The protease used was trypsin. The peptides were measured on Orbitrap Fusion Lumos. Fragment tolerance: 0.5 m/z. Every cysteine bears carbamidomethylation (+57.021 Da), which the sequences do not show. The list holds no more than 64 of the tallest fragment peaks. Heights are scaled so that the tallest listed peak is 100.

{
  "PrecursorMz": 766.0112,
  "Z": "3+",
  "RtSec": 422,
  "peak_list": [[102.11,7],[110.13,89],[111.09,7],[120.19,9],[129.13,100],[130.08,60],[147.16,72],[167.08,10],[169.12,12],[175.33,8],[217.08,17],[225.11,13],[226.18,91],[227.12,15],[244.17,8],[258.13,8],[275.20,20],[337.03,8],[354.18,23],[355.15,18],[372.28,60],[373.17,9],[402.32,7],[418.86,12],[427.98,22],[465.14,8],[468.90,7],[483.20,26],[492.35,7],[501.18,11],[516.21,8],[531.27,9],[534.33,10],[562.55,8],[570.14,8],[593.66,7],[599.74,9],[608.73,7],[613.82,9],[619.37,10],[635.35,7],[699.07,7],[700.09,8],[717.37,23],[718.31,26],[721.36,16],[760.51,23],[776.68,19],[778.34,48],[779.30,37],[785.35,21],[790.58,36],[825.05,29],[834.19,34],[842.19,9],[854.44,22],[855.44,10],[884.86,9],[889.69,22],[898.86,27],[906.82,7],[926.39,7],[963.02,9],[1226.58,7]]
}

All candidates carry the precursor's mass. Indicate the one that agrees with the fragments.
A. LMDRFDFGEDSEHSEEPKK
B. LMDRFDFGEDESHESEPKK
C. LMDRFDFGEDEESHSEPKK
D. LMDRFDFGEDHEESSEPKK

A, that is, LMDRFDFGEDSEHSEEPKK. Ion types: b and y; matched: 19 for A, 17 for B, 13 for C and 14 for D.

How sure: 99%
Peak labels:
110.13	immonium H
120.19	immonium F
129.13	y1-H2O
147.16	y1
217.08	a2
258.13	y2-NH3
275.20	y2
354.18	y3-H2O
372.28	y3
373.17	y3 13C
427.98	y7^2
501.18	y4 or y13-H2O^3
516.21	b4
613.82	b10^2
635.35	a5
717.37	y6
778.34	b6
790.58	b13^2
825.05	b14-H2O^2
834.19	b14^2
854.44	y7
855.44	y7 13C
898.86	b15^2
963.02	b16^2
1226.58	b10